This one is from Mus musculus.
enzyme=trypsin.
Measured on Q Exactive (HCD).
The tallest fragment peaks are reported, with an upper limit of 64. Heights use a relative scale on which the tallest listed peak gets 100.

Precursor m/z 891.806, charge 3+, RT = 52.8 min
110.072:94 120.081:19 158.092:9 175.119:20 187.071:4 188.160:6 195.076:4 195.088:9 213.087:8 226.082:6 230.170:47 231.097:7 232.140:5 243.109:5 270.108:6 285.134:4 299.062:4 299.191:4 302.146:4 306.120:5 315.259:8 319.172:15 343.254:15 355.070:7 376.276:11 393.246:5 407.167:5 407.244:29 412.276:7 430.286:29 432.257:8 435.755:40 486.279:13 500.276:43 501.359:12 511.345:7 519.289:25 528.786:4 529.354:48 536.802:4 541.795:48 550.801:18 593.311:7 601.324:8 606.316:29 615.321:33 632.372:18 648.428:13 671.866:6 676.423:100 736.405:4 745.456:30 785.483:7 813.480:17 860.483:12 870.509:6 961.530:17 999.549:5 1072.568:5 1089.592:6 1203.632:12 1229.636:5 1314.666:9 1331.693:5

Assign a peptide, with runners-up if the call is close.
[TMT6plex]-LSVFHGETEIQNQTDLLSLSGR - 0.99

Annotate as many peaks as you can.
{"175.119": "y1", "232.140": "y2", "319.172": "y3", "432.257": "y4", "519.289": "y5", "632.372": "y6", "745.456": "y7", "860.483": "y8", "961.530": "y9", "1089.592": "y10", "1203.632": "y11", "1331.693": "y12", "343.254": "b1", "430.286": "b2", "529.354": "b3", "676.423": "b4", "813.480": "b5", "407.244": "b5^2+", "870.509": "b6", "435.755": "b6^2+", "999.549": "b7", "500.276": "b7^2+", "550.801": "b8^2+", "1229.636": "b9", "615.321": "b9^2+", "671.866": "b10^2+", "158.092": "y1-17", "302.146": "y3-17", "1072.568": "y10-17", "593.311": "y11-18^2+", "1314.666": "y12-17", "412.276": "b2-18", "511.345": "b3-18", "541.795": "b8-18^2+", "606.316": "b9-18^2+", "315.259": "a1", "501.359": "a3", "648.428": "a4", "785.483": "a5", "187.071": "internal GE", "195.088": "internal HG", "213.087": "internal ET-18", "231.097": "internal ET", "243.109": "internal QN", "285.134": "internal FH", "110.072": "immonium H", "120.081": "immonium F", "230.170": "intact tag"}

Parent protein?
Isoleucine--tRNA ligase, cytoplasmic (Iars1, Q8BU30), residues 1129 to 1150.

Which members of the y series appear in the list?
y1, y2, y3, y4, y5, y6, y7, y8, y9, y10, y11 and y12.

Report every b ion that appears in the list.
b1, b2, b3, b4, b5, b6, b7, b8, b9 and b10.

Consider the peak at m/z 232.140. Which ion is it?
The ion at m/z 232.140 is y2, corresponding to the last 2 residues (GR), charge 1+.